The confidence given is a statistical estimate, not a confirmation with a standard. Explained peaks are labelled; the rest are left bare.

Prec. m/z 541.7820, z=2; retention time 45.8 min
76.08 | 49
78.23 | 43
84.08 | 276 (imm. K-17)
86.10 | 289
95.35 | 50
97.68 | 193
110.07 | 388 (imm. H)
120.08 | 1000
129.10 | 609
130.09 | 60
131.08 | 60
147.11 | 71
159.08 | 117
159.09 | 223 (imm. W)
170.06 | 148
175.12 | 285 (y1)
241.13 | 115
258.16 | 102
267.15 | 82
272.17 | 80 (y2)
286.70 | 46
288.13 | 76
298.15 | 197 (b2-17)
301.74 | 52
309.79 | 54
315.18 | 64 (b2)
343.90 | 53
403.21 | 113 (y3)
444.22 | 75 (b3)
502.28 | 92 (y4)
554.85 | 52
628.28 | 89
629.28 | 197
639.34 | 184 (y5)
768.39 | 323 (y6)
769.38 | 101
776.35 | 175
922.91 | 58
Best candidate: WKEHVMPR
Conf.: 0.99
Modified residues: none | Formula: C49H75N15O11S | Mass error: +0.3 ppm | Intensity explained: 37% | Backbone bonds with an ion: 6 of 7 | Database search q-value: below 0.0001 | Protein match: Large ribosomal subunit protein mL43 (LtaPh_3120200, A0A640KQ43)

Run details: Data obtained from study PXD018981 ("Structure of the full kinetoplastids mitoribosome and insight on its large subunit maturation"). The study's record names Leishmania tarentolae and Trypanosoma cruzi cruzi. Peptides were generated by digestion with trypsin. Setup: Q Exactive, HCD.